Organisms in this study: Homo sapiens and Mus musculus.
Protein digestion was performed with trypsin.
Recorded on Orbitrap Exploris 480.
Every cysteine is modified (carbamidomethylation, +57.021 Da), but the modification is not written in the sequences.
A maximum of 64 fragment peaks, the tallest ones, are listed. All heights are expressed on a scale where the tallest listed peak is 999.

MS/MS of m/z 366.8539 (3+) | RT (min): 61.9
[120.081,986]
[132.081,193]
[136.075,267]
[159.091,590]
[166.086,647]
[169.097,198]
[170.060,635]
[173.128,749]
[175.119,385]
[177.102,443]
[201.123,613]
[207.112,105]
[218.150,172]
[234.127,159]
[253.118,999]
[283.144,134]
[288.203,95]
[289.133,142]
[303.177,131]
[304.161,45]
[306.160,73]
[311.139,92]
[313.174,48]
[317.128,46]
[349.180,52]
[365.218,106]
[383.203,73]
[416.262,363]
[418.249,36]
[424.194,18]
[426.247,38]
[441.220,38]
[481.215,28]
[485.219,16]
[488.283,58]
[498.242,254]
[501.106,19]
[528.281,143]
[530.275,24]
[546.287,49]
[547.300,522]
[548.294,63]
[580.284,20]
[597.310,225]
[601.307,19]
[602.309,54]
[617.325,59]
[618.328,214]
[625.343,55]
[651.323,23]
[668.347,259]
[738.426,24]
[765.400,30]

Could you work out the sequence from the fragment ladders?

The neutral mass calculated from the precursor m/z 366.8539 and charge 3+ is 1097.540 Da.

y series | from C-terminus | start H2O + H+ (19.018):
y1 175.119: +156.101 = R
y2 304.161: +129.042 = E
y3 441.220: +137.059 = H
y4 498.242: +57.022 = G
y5 597.310: +99.068 = V
y6 668.347: +71.037 = A
y7 765.400: +97.053 = P
What is left from the last y ion to MH+: 333.15 = a gap, perhaps F + W

That gives [333.15 Da]PAVGHER; these steps do not settle the rest.

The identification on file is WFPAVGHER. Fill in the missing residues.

Gap 333.15 -> WF (333.148)
Its calculated mass is 1097.541 Da, and the precursor gives 1097.540.

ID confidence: confident, 99%
Matched peaks: F immonium (120.08), W immonium (159.09), y1 (175.12), y2 (304.16), a2 (306.16), y7 2+ (383.20), y3-NH3 (424.19), y3 (441.22), y4-NH3 (481.22), y4 (498.24), y5-NH3 (580.28), y5 (597.31), b5 (601.31), y6-NH3 (651.32), y6 (668.35), y7 (765.40)